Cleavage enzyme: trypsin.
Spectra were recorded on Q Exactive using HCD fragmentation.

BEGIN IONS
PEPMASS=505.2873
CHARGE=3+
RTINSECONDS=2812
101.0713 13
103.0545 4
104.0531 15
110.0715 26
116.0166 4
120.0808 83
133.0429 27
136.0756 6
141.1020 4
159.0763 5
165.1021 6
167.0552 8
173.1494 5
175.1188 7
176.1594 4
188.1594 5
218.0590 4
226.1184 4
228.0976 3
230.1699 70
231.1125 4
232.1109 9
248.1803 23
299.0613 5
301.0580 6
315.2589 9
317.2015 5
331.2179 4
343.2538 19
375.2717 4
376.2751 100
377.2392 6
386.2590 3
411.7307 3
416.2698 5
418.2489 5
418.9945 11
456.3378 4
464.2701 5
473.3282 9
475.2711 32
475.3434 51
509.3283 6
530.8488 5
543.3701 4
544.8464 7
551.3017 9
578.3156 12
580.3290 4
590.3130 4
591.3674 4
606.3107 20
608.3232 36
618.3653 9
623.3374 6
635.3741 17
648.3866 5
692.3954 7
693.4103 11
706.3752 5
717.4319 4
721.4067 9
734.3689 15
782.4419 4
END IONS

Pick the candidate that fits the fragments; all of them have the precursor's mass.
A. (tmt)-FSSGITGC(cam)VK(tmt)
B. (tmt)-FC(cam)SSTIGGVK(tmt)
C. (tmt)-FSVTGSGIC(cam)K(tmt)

(tmt)-FSSGITGC(cam)VK(tmt), candidate A.

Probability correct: 0.99
Fragment assignments:
120.0808: imm F
133.0429: imm C(cam)
230.1699: intact tag
376.2751: y1
377.2392: b1
464.2701: b2
475.3434: y2
551.3017: b3
580.3290: a4
590.3130: b4-H2O
608.3232: b4
635.3741: y3
692.3954: y4
693.4103: a5
721.4067: b5